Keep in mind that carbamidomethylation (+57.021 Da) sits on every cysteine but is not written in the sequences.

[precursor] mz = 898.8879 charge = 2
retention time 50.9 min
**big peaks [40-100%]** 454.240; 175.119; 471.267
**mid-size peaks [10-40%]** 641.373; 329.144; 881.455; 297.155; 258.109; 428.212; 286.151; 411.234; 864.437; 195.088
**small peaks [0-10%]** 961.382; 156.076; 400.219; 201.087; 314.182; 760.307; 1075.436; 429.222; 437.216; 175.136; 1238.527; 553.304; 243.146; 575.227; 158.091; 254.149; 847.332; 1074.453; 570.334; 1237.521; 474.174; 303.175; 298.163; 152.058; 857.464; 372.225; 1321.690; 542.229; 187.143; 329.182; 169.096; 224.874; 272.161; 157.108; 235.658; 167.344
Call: GTIGACYLNSGQTCSAH (90%)
Chemical formula: C72H113N23O27S2
Calculated monoisotopic mass: 1795.7618 Da
Error: -0.3 ppm
Bond coverage: 11 of 16
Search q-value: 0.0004
Ions assigned: 156.076 (y1+) | 254.149 (b3-H2O+) | 272.161 (b3+) | 329.182 (b4+) | 372.225 (a5+) | 400.219 (b5+) | 474.174 (y4+) | 542.229 (b6-H2O+) | 575.227 (y5+) | 760.307 (y7+) | 847.332 (y8+) | 961.382 (y9+) | 1074.453 (y10+) | 1237.521 (y11+) | 1238.527 (y11+ iso1)

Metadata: Origin (species): Cupriavidus metallidurans CH34. The sample: medium: Tris-buffered mineral salt medium with sodium gluconate. Digestion was done with trypsin. Mass spectrometer: Orbitrap Exploris 480. Fragmentation method: HCD.